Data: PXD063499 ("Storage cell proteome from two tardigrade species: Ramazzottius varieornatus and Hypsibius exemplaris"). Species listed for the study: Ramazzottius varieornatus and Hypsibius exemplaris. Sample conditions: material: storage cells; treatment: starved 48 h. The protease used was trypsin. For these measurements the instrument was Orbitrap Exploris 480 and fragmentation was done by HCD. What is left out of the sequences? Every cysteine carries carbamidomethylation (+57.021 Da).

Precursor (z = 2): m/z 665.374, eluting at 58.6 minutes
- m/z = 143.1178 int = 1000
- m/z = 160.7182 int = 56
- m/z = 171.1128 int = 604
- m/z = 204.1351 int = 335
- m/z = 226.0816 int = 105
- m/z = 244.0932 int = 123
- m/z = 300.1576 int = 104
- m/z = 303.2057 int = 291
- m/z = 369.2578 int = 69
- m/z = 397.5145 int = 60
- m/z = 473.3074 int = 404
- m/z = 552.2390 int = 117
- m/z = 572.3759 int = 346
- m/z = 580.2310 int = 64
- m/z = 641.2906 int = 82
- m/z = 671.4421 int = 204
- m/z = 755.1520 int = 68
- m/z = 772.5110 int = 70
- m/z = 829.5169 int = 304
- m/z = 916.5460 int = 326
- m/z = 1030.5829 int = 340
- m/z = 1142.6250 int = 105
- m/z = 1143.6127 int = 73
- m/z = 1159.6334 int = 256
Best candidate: AVENSGTVVGIVGK
ID confidence: 99%
Modified residues: none
Monoisotopic mass: 1328.7300 Da
Share of listed intensity explained: 90%
Cleavages seen: 9 of 13
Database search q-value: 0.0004
Protein match: Proteasome subunit alpha type (BV898_04037, A0A1W0X430)
Residues: 30-43
Residues whose order the peaks leave open: A1-V2, G6-T7, G10-I11, G13-K14
Identified fragments:
- m/z = 143.1178 int = 1000 id = a2
- m/z = 160.7182 int = 56 id = ?
- m/z = 171.1128 int = 604 id = b2
- m/z = 204.1351 int = 335 id = y2
- m/z = 226.0816 int = 105 id = internal EN-H2O
- m/z = 244.0932 int = 123 id = internal EN
- m/z = 300.1576 int = 104 id = b3
- m/z = 303.2057 int = 291 id = y3
- m/z = 369.2578 int = 69 id = ?
- m/z = 397.5145 int = 60 id = ?
- m/z = 473.3074 int = 404 id = y5
- m/z = 552.2390 int = 117 id = ?
- m/z = 572.3759 int = 346 id = y6
- m/z = 580.2310 int = 64 id = ?
- m/z = 641.2906 int = 82 id = b7-H2O
- m/z = 671.4421 int = 204 id = y7
- m/z = 755.1520 int = 68 id = ?
- m/z = 772.5110 int = 70 id = ?
- m/z = 829.5169 int = 304 id = y9
- m/z = 916.5460 int = 326 id = y10
- m/z = 1030.5829 int = 340 id = y11
- m/z = 1142.6250 int = 105 id = y12-NH3
- m/z = 1143.6127 int = 73 id = ?
- m/z = 1159.6334 int = 256 id = y12